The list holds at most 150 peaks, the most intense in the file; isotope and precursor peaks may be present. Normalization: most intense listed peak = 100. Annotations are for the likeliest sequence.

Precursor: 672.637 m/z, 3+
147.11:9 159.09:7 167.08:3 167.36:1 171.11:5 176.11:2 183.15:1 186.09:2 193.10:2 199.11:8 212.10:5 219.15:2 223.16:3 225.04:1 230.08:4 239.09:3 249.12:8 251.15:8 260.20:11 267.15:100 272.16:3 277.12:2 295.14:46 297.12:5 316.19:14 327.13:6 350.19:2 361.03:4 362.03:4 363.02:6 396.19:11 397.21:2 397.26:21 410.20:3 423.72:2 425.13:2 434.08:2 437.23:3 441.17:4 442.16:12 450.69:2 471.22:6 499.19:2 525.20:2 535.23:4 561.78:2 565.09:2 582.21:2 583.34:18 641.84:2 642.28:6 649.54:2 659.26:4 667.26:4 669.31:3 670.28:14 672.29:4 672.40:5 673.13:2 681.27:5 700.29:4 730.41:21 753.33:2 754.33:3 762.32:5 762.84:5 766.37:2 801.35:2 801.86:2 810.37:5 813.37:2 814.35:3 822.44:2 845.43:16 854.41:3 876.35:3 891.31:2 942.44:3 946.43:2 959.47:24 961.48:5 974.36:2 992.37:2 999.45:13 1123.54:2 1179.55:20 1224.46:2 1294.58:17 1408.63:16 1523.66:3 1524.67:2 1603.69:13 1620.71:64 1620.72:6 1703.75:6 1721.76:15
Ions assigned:
m/z 267.15: a2
m/z 1620.71: y13
m/z 295.14: b2
m/z 959.47: y7
m/z 397.26: y3
m/z 730.41: y5
m/z 1179.55: y9
m/z 583.34: y4
m/z 1294.58: y10
m/z 845.43: y6
m/z 1408.63: y11
m/z 1721.76: y14
m/z 1603.69: y13-NH3
m/z 442.16: internal-PN[+0.9840]ND
m/z 260.20: y2
m/z 396.19: b3
m/z 147.11: y1
m/z 249.12: internal-FT
m/z 251.15: internal-HI
m/z 199.11: internal-TP
m/z 159.09: imm W
m/z 1703.75: y14-H2O
m/z 327.13: internal-PN[+0.9840]N
m/z 471.22: internal-FWH
m/z 171.11: internal-TP-CO
m/z 762.32: y12 2+
m/z 230.08: internal-N[+0.9840]N
m/z 876.35: b8-H2O
m/z 942.44: y7-NH3
m/z 223.16: internal-HI-CO
m/z 1523.66: y12
m/z 1524.67: y12 isotope
m/z 753.33: y12-H2O 2+
Likeliest peptide: FFTPN[+0.9840]NDGYNDFWHIK
Certainty: fair, 80%
Next best: FFTPNN[+0.9840]DGYNDFWHIK (speculative, 20%)
The fragments leave the site open.
Source protein: PKD domain containing protein (Fjoh_1123, A5FKW5) | Position in protein: 1018-1033 | Organism: Flavobacterium johnsoniae | Observed mass: 2014.889 Da

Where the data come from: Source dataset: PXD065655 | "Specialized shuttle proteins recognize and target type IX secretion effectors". The specimen is from Flavobacterium johnsoniae. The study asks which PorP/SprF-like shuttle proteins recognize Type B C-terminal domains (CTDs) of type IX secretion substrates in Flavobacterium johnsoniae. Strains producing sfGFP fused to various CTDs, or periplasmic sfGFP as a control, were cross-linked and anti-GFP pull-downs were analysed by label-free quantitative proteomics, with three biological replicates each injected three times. Experimental condition: strain: CJ1827 (streptomycin-resistant derivative of ATCC 17061); material: cell lysate; medium: Casitone Yeast Extract (CYE); extract: anti-GFP co-immunoprecipitation after DSSO cross-linking. Proteolysis: trypsin. MS used: Q Exactive Plus. The software merged each recognised isotope cluster into one peak at charge 1.